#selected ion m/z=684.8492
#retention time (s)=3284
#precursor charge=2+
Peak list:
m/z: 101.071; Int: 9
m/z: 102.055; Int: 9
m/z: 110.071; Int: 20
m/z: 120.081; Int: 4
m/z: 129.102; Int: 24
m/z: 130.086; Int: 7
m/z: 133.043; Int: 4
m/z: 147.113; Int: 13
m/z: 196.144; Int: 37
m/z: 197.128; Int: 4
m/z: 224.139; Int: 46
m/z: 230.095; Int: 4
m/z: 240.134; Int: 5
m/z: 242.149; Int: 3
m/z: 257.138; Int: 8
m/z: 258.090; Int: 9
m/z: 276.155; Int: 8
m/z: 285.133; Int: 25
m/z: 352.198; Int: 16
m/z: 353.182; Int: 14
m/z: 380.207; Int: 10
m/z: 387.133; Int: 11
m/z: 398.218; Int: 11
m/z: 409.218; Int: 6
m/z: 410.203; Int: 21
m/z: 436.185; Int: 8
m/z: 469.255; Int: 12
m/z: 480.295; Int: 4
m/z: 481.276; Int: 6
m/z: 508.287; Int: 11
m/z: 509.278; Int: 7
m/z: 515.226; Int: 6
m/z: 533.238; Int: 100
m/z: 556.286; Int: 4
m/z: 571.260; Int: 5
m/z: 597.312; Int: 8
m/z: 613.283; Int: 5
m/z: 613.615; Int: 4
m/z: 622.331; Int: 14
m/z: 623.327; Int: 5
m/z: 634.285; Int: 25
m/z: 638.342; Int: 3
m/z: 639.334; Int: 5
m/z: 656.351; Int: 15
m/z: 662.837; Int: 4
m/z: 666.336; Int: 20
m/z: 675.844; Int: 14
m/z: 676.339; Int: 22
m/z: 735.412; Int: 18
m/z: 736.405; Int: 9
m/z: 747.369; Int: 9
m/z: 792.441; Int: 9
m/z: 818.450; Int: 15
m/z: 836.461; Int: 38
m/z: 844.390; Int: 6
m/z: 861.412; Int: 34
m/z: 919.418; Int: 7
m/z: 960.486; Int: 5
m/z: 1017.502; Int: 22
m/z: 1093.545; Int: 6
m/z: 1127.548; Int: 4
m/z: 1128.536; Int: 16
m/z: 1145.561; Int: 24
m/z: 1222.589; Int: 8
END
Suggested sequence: no confident match
Precursor neutral mass: 1367.684 Da

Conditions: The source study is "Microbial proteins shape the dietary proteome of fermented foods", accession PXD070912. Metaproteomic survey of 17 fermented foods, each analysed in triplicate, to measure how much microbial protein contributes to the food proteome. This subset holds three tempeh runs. Conditions of this sample: material: tempeh; extract: SDS lysate, S-Trap tryptic peptides. Protease: trypsin. Peptides were fragmented with HCD and the spectra were recorded on Orbitrap Exploris 480.